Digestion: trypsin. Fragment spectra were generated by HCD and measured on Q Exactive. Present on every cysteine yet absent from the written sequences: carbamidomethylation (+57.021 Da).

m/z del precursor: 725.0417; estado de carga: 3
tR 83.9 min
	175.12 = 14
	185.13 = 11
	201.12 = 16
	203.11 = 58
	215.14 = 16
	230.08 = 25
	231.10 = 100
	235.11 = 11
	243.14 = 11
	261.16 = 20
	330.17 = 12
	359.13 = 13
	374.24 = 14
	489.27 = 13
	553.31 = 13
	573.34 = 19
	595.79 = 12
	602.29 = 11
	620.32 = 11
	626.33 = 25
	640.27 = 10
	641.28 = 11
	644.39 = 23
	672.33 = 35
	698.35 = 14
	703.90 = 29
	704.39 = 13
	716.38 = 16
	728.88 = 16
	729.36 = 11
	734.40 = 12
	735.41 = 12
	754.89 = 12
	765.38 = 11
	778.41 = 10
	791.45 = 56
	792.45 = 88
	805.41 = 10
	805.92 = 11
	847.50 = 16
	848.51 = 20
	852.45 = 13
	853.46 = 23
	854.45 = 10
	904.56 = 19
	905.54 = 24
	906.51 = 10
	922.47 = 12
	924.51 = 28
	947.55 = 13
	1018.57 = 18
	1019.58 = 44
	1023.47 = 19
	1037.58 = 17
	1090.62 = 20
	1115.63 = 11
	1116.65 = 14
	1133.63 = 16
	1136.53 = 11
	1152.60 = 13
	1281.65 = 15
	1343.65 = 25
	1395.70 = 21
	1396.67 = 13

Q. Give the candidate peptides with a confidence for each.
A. TEVSFTLNEDLANIHDIGGK
Assignment confidence: 0.99

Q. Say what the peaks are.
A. 203.11: a2; 231.10: b2; 261.16: y3; 330.17: b3; 374.24: y4; 489.27: y5; 626.33: y6; 698.35: y13^2+; 754.89: y14^2+; 778.41: b7; 805.41: y15^2+; 805.92: y15^2+ 13C; 853.46: y8; 922.47: y17^2+; 924.51: y9; 1019.58: y10-H2O; 1037.58: y10; 1136.53: b10; 1152.60: y11; 1281.65: y12; 1395.70: y13

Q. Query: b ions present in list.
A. b2, b3, b7 and b10.

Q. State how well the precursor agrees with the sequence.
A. With a calculated m/z of 725.0306, the error comes to +15.4 ppm.

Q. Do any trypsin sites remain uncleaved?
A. No, none.

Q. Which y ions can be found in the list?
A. y3, y4, y5, y6, y8, y9, y10, y11, y12, y13, y14, y15 and y17.